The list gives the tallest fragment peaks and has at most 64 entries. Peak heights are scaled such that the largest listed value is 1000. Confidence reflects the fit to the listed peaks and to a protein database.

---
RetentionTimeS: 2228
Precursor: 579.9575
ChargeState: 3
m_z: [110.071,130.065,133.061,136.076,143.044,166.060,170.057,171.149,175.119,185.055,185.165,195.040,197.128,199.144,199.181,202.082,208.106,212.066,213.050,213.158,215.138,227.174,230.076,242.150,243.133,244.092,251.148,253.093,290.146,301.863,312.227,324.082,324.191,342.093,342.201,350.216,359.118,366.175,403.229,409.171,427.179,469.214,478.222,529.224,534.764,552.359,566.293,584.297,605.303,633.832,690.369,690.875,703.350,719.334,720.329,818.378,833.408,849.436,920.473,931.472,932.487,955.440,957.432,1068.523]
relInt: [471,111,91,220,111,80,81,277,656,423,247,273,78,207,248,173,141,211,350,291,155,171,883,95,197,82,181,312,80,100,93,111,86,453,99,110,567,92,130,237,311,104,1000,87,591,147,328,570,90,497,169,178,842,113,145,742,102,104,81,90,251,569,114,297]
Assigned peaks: Imm-H at 110.071; Imm-Y at 136.076; internal VV-CO at 171.149; y1 at 175.119; internal LV-CO at 185.165; internal VV at 199.144; a2 at 202.082; b2-H2O at 212.066; b2-NH3 at 213.050; internal LV at 213.158; internal EL-CO at 215.138; b2 at 230.076; internal EL at 243.133; internal NE at 244.092; internal LH at 251.148; internal HD at 253.093; y2 at 290.146; internal LVV at 312.227; internal ELV-H2O at 324.191; b3-NH3 at 342.093; internal ELV at 342.201; internal VLH at 350.216; b3 at 359.118; internal LHD at 366.175; y3 at 403.229; y7-H2O²⁺ at 469.214; y7²⁺ at 478.222; y8²⁺ at 534.764; y4 at 566.293; y9²⁺ at 584.297; y10²⁺ at 633.832; y11²⁺ at 690.369; y11²⁺ 13C at 690.875; y5 at 703.350; y6 at 818.378; b8 at 920.473; y7 at 955.440; y8 at 1068.523
Leading candidate: DNELVVLHDHYLDR
Confidence: 99%
Lower-ranked matches: none
Modifications: none; Chemical formula: C76H116N22O25; Error: +1.4 ppm; Share of listed intensity explained: 76%; Stretches of unproven order: D1-N2

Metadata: Enzyme used for proteolysis: trypsin. The measurements used Q Exactive as the mass spectrometer and HCD for fragmentation.